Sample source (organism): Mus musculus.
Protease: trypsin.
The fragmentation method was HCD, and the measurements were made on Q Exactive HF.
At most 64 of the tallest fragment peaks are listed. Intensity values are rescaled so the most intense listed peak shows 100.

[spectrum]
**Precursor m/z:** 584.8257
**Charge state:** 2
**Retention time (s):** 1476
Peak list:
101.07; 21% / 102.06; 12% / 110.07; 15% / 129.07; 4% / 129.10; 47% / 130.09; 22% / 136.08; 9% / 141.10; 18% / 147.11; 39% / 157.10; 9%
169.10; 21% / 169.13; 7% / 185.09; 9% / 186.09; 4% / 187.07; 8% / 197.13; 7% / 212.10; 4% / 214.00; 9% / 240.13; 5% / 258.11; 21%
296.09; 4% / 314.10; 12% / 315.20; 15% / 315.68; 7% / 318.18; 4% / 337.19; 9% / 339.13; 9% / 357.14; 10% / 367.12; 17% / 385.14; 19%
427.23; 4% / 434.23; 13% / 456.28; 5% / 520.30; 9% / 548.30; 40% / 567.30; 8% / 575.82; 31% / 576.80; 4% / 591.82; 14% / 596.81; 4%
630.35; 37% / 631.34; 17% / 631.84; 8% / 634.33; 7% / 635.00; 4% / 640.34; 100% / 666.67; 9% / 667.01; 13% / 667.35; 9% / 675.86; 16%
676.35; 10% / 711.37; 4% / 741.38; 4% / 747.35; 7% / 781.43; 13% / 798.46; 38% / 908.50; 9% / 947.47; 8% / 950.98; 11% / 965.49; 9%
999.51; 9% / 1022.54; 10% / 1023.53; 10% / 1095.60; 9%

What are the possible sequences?
EGALPRQVGNK, secure

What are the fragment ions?
Q immonium at 101.07, a1 at 102.06, y1-H2O at 129.10, y1-NH3 at 130.09, y1 at 147.11, b2 at 187.07, b3 at 258.11, y3 at 318.18, y8++ at 456.28, y10++ at 520.30, prec-H2O++ at 575.82, y7-NH3 at 781.43, y7 at 798.46, b9 at 908.50, b10 at 1022.54

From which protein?
Plasma membrane calcium-transporting ATPase 2 (Atp2b2, Q9R0K7), residues 513 to 523 (other genes whose proteins hold it: 1).